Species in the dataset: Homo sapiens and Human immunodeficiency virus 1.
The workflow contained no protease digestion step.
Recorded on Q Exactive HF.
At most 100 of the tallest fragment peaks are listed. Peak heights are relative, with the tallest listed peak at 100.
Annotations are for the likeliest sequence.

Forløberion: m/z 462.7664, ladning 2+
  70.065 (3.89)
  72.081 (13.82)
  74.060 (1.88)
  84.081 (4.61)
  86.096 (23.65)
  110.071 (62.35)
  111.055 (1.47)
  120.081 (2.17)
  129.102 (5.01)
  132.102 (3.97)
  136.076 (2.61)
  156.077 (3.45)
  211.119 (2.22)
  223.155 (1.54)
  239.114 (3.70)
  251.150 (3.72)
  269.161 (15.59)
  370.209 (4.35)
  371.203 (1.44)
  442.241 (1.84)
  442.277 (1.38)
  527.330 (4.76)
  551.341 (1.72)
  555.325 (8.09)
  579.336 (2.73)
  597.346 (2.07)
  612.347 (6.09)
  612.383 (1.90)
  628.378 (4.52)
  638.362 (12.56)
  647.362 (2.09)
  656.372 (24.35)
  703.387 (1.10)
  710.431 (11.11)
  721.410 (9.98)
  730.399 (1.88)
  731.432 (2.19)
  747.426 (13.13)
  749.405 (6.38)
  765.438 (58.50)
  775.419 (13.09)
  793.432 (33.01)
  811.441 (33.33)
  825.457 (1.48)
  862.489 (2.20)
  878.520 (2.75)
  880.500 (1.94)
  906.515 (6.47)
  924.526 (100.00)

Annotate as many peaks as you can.
y1: 132.10
y2: 269.16
y3: 370.21
y6: 710.43
y7: 825.46
b3: 371.20
b4: 442.24
b5: 555.33
b6: 656.37
b7: 793.43
y2-H2O: 251.15
b6-H2O: 638.36
b7-H2O: 775.42
a5: 527.33
a6: 628.38
a7: 765.44
prec: 924.53
internal TH-CO: 211.12
internal TH: 239.11
internal RAIT: 442.28
imm(V): 72.08
imm(T): 74.06
imm(L/I): 86.10
imm(H): 110.07

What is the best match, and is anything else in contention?
VDRAITHL
Confidence: confident, 99%

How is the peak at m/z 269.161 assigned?
m/z: 269.161 | Ion: y2 | Description: the last 2 residues (HL), charge 1+